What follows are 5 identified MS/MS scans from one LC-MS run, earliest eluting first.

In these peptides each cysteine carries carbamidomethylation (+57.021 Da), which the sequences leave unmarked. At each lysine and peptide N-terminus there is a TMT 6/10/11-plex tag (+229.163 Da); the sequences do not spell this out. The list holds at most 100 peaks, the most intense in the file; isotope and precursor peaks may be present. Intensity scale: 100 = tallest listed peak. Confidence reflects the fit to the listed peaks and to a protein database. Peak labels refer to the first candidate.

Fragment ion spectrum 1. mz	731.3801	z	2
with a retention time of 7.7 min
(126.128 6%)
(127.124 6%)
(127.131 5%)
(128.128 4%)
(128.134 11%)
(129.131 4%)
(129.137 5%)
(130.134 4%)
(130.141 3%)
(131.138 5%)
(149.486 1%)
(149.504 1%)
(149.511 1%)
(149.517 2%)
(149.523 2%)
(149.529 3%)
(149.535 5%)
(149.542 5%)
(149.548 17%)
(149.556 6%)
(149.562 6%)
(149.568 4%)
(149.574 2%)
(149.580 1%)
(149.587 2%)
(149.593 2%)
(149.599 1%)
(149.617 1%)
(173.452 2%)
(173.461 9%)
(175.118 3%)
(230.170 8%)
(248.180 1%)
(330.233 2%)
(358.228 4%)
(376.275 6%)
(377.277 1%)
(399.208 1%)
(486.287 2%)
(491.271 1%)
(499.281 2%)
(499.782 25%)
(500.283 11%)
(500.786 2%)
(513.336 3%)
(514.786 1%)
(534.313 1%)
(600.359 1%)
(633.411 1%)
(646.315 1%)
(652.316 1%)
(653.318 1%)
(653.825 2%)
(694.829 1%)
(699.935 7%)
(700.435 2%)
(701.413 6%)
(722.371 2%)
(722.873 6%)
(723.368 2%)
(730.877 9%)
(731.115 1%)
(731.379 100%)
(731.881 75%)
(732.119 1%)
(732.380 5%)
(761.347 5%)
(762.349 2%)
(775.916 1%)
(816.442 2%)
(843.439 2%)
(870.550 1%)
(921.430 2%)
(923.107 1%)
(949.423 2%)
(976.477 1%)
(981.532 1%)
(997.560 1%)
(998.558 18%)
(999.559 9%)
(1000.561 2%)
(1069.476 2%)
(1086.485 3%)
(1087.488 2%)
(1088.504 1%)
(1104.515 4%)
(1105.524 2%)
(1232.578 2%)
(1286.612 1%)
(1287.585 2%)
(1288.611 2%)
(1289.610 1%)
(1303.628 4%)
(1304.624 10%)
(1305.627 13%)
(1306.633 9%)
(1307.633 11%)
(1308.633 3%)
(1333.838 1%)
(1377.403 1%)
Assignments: 376.275 y1 +K, 513.336 y2 +H, 600.359 y3 +S, 701.413 y4 +T, 816.442 y5 +D, 976.477 y6 +C, 1104.515 y7 +Q, 358.228 b1 +Q, 486.287 b2 +Q, 646.315 b3 +C, 761.347 b4 +D, 949.423 b6 +TS, 1086.485 b7 +H, 330.233 a1, 921.430 a6, 722.371 precursor-18(2+), 722.873 precursor-17(2+), 731.379 precursor(2+), 230.170 intact tag, 126.128 reporter ion, 127.124 reporter ion, 127.131 reporter ion, 128.128 reporter ion, 128.134 reporter ion, 129.131 reporter ion, 129.137 reporter ion, 130.134 reporter ion, 130.141 reporter ion, 131.138 reporter ion, 377.277 y1 isotope, 723.368 precursor-17(2+) isotope, 731.881 precursor(2+) isotope, 732.380 precursor(2+) 2nd isotope, 762.349 b4 isotope, 1087.488 b7 isotope, 1105.524 y7 isotope
First choice: QQCDTSHK, 0.99
Mods: only the fixed ones
Chemical formula: C54[13C]8H102N16[15N]2O20S
Error: +0.6 ppm
Protein match: Acrosin-binding protein (ACRBP, Q8NEB7)
Observed mass: 1460.746 Da

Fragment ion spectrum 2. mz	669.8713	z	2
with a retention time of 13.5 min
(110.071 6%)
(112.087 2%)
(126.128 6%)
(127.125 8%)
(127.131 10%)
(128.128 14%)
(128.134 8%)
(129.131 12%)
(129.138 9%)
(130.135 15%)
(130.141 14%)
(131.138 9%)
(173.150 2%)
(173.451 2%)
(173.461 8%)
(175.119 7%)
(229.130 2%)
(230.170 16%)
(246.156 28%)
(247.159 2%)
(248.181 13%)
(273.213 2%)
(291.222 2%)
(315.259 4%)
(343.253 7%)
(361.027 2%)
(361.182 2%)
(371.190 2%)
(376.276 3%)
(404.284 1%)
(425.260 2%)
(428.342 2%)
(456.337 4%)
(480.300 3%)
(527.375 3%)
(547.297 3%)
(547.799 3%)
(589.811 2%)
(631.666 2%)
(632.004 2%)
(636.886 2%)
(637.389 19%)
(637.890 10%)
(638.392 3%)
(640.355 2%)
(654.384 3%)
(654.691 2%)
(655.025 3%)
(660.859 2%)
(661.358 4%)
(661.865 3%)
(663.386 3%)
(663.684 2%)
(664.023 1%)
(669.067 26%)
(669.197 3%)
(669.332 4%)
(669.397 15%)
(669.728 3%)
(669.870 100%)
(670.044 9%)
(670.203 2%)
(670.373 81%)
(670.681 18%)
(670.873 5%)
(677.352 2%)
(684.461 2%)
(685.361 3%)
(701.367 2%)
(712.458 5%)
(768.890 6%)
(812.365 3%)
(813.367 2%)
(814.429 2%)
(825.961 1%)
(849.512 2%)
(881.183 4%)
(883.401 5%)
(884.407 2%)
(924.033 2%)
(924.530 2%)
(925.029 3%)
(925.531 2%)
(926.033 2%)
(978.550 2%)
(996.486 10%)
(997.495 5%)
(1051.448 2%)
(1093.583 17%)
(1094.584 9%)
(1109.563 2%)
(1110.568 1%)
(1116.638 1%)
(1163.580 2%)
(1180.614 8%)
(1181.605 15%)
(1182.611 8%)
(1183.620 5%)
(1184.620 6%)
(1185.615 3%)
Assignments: 175.119 y1 +R, 246.156 y2 +A, 361.182 y3 +D, 812.365 y7, 883.401 y8 +A, 996.486 y9 +L, 343.253 b1 +I, 456.337 b2 +L, 527.375 b3 +A, 712.458 b5 +GQ, 849.512 b6 +H, 425.260 b6(2+), 978.550 b7 +E, 1093.583 b8 +D, 547.297 b8(2+), 229.130 y2-17, 315.259 a1, 428.342 a2, 684.461 a5, 660.859 precursor-18(2+), 661.358 precursor-17(2+), 669.870 precursor(2+), 110.071 imm. H, 112.087 imm. R-17, 230.170 intact tag, 126.128 reporter ion, 127.125 reporter ion, 127.131 reporter ion, 128.128 reporter ion, 128.134 reporter ion, 129.131 reporter ion, 129.138 reporter ion, 130.135 reporter ion, 130.141 reporter ion, 131.138 reporter ion, 247.159 y2 isotope, 547.799 b8(2+) isotope, 661.865 precursor-17(2+) isotope, 670.373 precursor(2+) isotope, 670.873 precursor(2+) 2nd isotope, 813.367 y7 isotope, 884.407 y8 isotope, 997.495 y9 isotope, 1094.584 b8 isotope
First choice: ILAGQHEDAR, 0.99
Mods: only the fixed ones
Chemical formula: C54[13C]4H96N17[15N]O18
Error: +1.9 ppm
Protein match: Protein Shroom3 (SHROOM3, Q8TF72)
Observed mass: 1337.728 Da

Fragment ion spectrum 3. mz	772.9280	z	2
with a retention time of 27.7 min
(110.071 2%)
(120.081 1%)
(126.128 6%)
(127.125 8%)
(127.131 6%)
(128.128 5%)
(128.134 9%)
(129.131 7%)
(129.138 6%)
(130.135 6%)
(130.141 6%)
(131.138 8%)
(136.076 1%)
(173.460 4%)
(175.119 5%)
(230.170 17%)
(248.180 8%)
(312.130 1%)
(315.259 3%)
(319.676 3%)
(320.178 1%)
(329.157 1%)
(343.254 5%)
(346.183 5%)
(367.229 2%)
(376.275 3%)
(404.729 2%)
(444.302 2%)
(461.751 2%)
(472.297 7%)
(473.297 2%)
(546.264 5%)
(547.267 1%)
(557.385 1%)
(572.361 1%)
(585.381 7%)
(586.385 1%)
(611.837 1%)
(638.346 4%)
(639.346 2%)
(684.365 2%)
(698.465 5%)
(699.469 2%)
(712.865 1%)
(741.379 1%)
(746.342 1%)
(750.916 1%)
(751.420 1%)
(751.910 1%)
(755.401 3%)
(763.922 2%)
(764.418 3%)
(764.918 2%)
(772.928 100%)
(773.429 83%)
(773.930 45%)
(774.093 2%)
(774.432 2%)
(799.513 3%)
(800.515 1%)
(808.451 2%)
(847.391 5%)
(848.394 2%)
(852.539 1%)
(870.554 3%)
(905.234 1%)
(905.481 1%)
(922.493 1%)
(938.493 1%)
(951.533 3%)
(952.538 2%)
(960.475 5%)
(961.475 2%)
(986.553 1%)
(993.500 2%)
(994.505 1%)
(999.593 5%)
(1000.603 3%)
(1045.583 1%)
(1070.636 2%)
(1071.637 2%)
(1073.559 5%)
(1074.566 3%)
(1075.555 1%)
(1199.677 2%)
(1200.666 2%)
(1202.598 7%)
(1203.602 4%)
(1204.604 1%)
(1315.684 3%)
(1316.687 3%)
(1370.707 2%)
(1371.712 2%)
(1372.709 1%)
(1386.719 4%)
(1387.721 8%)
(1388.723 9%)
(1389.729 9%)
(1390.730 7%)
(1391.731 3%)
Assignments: 175.119 y1 +R, 346.183 y3 +GN, 546.264 y5 +AE, 746.342 y7 +AE, 847.391 y8 +T, 960.475 y9 +I, 1073.559 y10 +L, 1202.598 y11 +E, 343.254 b1 +L, 472.297 b2 +E, 585.381 b3 +L, 698.465 b4 +I, 799.513 b5 +T, 870.554 b6 +A, 999.593 b7 +E, 1070.636 b8 +A, 1199.677 b9 +E, 329.157 y3-17, 852.539 b6-18, 315.259 a1, 444.302 a2, 557.385 a3, 763.922 precursor-18(2+), 764.418 precursor-17(2+), 772.928 precursor(2+), 230.170 intact tag, 126.128 reporter ion, 127.125 reporter ion, 127.131 reporter ion, 128.128 reporter ion, 128.134 reporter ion, 129.131 reporter ion, 129.138 reporter ion, 130.135 reporter ion, 130.141 reporter ion, 131.138 reporter ion, 473.297 b2 isotope, 547.267 y5 isotope, 586.385 b3 isotope, 699.469 b4 isotope, 764.918 precursor-17(2+) isotope, 773.429 precursor(2+) isotope, 773.930 precursor(2+) 2nd isotope, 774.432 precursor(2+) 3rd isotope, 800.515 b5 isotope, 848.394 y8 isotope, 961.475 y9 isotope, 1000.603 b7 isotope, 1071.637 b8 isotope, 1074.566 y10 isotope, 1203.602 y11 isotope, 1204.604 y11 2nd isotope
First choice: LELITAEAEGNR, 0.99
Mods: only the fixed ones
Chemical formula: C63[13C]4H114N17[15N]O23
Error: +0.4 ppm
Protein match: Testis-specific gene 10 protein (TSGA10, Q9BZW7)
Observed mass: 1543.841 Da

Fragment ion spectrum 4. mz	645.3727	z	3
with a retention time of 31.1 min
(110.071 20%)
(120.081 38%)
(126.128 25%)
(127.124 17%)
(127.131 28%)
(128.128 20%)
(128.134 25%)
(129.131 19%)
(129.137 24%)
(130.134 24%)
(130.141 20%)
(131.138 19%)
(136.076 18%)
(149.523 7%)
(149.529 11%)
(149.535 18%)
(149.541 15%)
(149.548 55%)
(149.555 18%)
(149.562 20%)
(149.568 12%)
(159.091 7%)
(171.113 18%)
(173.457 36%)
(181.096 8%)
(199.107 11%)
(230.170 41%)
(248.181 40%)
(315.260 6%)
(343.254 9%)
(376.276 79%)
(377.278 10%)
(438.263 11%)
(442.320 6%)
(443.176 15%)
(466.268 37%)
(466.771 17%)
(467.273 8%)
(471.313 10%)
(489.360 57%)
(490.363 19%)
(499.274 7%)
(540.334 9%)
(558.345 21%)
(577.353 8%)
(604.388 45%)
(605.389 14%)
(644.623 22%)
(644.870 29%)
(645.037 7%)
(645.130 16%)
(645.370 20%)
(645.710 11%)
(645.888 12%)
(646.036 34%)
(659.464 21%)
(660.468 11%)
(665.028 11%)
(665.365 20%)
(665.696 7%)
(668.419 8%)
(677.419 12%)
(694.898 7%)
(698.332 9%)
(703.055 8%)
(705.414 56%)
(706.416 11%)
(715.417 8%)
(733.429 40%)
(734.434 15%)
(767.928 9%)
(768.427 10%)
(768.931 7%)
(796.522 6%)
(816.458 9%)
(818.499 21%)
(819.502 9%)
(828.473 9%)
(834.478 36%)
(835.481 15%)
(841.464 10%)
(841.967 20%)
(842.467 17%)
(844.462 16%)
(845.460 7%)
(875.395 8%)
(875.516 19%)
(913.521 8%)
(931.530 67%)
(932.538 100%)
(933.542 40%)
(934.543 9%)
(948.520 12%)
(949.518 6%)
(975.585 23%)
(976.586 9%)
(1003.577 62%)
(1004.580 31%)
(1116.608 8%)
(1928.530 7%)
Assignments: 376.276 y1 +K, 489.360 y2 +L, 604.388 y3 +D, 733.429 y4 +E, 834.478 y5 +T, 931.530 y6 +P, 466.268 y6(2+), 1116.608 y9 +GGA, 343.254 b1 +I, 471.313 b2 +Q, 558.345 b3 +S, 705.414 b4 +F, 818.499 b5 +L, 875.516 b6 +G, 932.538 b7 +G, 1003.577 b8 +A, 715.417 y4-18, 913.521 y6-18, 540.334 b3-18, 315.260 a1, 677.419 a4, 975.585 a8, 645.370 precursor(3+), 171.113 int. LG, 181.096 int. PT-18, 199.107 int. PT, 443.176 int. PTED, 120.081 imm. F, 230.170 intact tag, 126.128 reporter ion, 127.124 reporter ion, 127.131 reporter ion, 128.128 reporter ion, 128.134 reporter ion, 129.131 reporter ion, 129.137 reporter ion, 130.134 reporter ion, 130.141 reporter ion, 131.138 reporter ion, 377.278 y1 isotope, 466.771 y6(2+) isotope, 467.273 y6(2+) 2nd isotope, 490.363 y2 isotope, 605.389 y3 isotope, 645.710 precursor(3+) isotope, 706.416 b4 isotope, 734.434 y4 isotope, 819.502 b5 isotope, 835.481 y5 isotope, 933.542 b7 isotope, 934.543 b7 2nd isotope, 976.586 a8 isotope, 1004.580 b8 isotope
First choice: IQSFLGGAPTEDLK, 0.99
Mods: only the fixed ones
Chemical formula: C82[13C]8H146N18[15N]2O26
Error: +1.9 ppm
Protein match: Mesothelin (MSLN, Q13421)
Observed mass: 1933.096 Da

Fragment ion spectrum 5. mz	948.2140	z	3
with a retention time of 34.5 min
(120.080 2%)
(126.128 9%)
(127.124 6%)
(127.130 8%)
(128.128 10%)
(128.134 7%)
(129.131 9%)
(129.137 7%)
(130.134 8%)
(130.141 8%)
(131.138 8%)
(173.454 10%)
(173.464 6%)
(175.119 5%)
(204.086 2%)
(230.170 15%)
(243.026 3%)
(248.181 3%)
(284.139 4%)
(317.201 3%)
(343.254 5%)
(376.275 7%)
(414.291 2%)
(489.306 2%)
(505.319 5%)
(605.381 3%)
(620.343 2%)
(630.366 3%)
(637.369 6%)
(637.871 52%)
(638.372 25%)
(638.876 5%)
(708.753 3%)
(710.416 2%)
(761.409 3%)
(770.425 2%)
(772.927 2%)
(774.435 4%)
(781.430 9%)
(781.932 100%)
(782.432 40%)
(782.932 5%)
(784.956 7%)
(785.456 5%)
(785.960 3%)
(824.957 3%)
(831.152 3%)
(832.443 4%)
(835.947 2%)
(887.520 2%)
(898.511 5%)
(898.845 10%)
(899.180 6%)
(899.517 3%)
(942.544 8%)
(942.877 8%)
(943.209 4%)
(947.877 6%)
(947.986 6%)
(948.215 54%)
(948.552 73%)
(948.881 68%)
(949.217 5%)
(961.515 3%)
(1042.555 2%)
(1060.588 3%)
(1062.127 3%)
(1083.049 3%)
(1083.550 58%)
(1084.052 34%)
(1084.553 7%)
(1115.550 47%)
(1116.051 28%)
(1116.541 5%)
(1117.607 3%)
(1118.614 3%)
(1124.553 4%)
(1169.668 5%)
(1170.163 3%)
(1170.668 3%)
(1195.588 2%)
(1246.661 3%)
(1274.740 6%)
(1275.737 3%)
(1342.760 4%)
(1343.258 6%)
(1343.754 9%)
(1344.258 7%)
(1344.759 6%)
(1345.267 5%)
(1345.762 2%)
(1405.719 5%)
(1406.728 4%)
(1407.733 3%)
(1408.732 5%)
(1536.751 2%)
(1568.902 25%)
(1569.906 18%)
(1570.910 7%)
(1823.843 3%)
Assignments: 376.275 y1 +K, 505.319 y2 +E, 620.343 y3 +D, 489.306 y4(2+) +K, 1274.740 y7 +PAE, 637.871 y7(2+), 605.381 b9(2+), 1568.902 b12 +MLD, 784.956 b12(2+), 1169.668 b17(2+), 942.544 precursor-17(3+), 948.215 precursor(3+), 770.425 int. PAEKD, 230.170 intact tag, 126.128 reporter ion, 127.124 reporter ion, 127.130 reporter ion, 128.128 reporter ion, 128.134 reporter ion, 129.131 reporter ion, 129.137 reporter ion, 130.134 reporter ion, 130.141 reporter ion, 131.138 reporter ion, 638.372 y7(2+) isotope, 638.876 y7(2+) 2nd isotope, 785.456 b12(2+) isotope, 785.960 b12(2+) 2nd isotope, 942.877 precursor-17(3+) isotope, 943.209 precursor-17(3+) 2nd isotope, 948.552 precursor(3+) isotope, 948.881 precursor(3+) 2nd isotope, 949.217 precursor(3+) 3rd isotope, 1170.163 b17(2+) isotope, 1170.668 b17(2+) 2nd isotope, 1275.737 y7 isotope, 1569.906 b12 isotope, 1570.910 b12 2nd isotope
First choice: NRELAILLGMLDPAEKDEK, 0.99
Mods: only the fixed ones
Chemical formula: C117[13C]12H219N28[15N]3O37S
Error: -1.4 ppm
Protein match: Peroxiredoxin-6 (PRDX6, P30041)
Observed mass: 2841.620 Da

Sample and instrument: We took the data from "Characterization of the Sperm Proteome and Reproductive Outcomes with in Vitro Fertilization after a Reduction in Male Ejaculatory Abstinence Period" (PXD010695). The biological material was derived from Homo sapiens. Sample details: material: sperm from semen; clinical group: normal. Peptides were produced with trypsin as the protease. Run on Orbitrap Fusion, fragmented with HCD.